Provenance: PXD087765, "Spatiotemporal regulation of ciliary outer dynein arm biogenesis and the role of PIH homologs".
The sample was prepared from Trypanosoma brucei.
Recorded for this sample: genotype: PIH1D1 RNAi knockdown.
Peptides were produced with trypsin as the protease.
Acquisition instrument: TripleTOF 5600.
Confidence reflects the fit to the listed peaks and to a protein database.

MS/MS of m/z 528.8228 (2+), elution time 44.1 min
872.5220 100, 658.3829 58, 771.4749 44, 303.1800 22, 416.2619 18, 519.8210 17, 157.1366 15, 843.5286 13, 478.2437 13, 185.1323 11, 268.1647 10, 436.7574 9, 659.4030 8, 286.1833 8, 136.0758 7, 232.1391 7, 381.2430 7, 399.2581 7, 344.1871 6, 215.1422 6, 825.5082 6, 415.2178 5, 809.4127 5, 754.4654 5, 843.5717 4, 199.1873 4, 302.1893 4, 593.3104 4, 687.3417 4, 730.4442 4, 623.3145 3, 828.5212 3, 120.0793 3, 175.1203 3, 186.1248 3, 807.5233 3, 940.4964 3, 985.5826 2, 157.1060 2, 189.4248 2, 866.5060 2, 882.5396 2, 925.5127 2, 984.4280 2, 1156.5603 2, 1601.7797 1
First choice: AITLELLAGR
Conf.: very strong, 99%
Theoretical neutral mass: 1055.6339 Da
Mass error: -2.7 ppm
Cleavages seen: 8 of 9
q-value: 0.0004
Source protein: Succinate dehydrogenase [ubiquinone] flavoprotein subunit, mitochondrial (Tb08.30K1.380, Q57TV5)
Peaks accounted for: y1 at 175.12, y2 at 232.14, y3 at 303.18, y4 at 416.26, y6 at 658.38, y7 at 771.47, y8 at 872.52, y8++ at 436.76, y9 at 985.58, b2 at 185.13, b3 at 286.18, b4 at 399.26, b7 at 754.47, b8 at 825.51, b9 at 882.54, y1-H2O at 157.11, b3-H2O at 268.16, b4-H2O at 381.24, b8-H2O at 807.52, a2 at 157.14, precursor-H2O++ at 519.82, IT internal at 215.14, TLE internal at 344.19